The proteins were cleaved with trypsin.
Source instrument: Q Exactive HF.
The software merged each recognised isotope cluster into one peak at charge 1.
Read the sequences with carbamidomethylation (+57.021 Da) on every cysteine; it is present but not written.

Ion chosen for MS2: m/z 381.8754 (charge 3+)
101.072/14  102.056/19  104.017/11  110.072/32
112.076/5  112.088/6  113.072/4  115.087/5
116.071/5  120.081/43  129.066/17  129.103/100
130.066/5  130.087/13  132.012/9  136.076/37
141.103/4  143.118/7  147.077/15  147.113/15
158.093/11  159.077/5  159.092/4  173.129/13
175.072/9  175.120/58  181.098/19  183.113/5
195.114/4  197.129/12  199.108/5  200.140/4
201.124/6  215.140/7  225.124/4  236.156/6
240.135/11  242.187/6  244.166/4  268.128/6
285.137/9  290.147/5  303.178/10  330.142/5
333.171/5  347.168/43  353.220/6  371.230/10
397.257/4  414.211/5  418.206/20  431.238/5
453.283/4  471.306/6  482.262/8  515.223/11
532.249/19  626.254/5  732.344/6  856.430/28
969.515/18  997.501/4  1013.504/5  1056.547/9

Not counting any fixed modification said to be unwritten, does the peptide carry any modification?
No modification to report.

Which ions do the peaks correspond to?
y1 = 175.120; y2 = 290.147; y3^2 = 181.098; y4 = 418.206; y5 = 532.249; b3 = 371.230; y1-NH3 = 158.093; y5-NH3 = 515.223; y10-NH3 = 1013.504; b2-H2O = 225.124; b3-H2O = 353.220; b5-NH3 = 482.262; a2 = 215.140; immonium E = 102.056; immonium R-NH3 = 112.088

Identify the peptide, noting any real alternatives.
{"IEKAGLNGADR": "98%"}